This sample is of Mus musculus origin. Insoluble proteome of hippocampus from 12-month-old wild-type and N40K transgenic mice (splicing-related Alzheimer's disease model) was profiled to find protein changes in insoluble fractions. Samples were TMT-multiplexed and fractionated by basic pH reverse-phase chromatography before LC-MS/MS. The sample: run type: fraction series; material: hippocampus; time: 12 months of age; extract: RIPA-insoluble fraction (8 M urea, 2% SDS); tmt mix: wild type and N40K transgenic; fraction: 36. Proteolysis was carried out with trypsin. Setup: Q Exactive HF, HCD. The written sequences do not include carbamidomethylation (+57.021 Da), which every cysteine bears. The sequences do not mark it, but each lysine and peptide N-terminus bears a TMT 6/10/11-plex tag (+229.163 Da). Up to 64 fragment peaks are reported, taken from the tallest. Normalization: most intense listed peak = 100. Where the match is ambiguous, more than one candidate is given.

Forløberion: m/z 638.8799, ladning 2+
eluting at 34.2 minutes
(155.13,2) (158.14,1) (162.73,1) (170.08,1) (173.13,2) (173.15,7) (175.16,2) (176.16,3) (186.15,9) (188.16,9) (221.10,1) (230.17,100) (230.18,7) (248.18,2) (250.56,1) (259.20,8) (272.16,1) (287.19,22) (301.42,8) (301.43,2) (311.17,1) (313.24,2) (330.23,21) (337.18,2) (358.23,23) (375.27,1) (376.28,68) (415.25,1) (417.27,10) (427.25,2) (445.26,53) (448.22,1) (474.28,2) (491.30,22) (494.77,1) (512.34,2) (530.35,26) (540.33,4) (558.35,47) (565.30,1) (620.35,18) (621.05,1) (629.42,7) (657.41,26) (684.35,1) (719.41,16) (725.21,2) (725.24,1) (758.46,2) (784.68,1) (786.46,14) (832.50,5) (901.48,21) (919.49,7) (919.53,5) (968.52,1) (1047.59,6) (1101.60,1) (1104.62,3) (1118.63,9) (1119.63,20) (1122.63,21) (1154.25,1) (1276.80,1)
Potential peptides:
* GASIVEDK [99%]
Modifications: only the fixed ones
Chemical formula: C50[13C]8H99N11[15N]2O18
Calculated mass: 1275.7440 Da
Error: +1.0 ppm
Intensity explained: 78%
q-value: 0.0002
Stretches of unproven order: none
Marked peaks: {"cleaved tag": 230.17, "a1": 259.20, "internal ASI": 272.16, "b1": 287.19, "a2": 330.23, "b2": 358.23, "y1": 376.28, "a3": 417.27, "b3-H2O": 427.25, "b3": 445.26, "y2-NH3": 474.28, "y2": 491.30, "a4": 530.35, "b4-H2O": 540.33, "b4": 558.35, "y3": 620.35, "a5": 629.42, "b5": 657.41, "y4": 719.41, "a6": 758.46, "b6": 786.46, "y5": 832.50, "b7": 901.48, "y6": 919.53}